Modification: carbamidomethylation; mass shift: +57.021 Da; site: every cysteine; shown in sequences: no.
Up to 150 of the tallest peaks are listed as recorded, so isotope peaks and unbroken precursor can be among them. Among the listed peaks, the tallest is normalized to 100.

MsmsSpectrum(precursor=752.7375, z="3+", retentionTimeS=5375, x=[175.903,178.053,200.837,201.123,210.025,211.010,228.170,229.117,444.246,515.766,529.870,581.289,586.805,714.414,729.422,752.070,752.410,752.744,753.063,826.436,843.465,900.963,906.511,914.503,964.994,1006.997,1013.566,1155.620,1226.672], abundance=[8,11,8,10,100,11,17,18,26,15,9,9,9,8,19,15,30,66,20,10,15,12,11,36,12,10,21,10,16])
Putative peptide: EVVKTCEALAAAVANPKEVTR (90%)
Modified residues: only the fixed ones | Elemental formula: C96H166N28O32S | Monoisotopic mass: 2255.1944 Da | Precursor mass error: -1.6 ppm | Explained intensity: 35% | Bonds covered: 8 of 20 | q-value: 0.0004 | Residues the ladder does not order: E1-V2, V3-K4, T5-L9, P16-R21
Ions assigned: a2 (201.123) | internal VK (228.170) | b2 (229.117) | b9^2 (515.766) | b11^2 (586.805) | y6 (729.422) | y7-NH3 (826.436) | y7 (843.465) | y17^2 (900.963) | y8 (914.503) | y9 (1013.566) | y12 (1226.672)

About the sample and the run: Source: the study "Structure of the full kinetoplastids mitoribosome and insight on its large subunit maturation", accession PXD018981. Species listed for the study: Leishmania tarentolae and Trypanosoma cruzi cruzi. The digestion used trypsin. Data were collected on Q Exactive.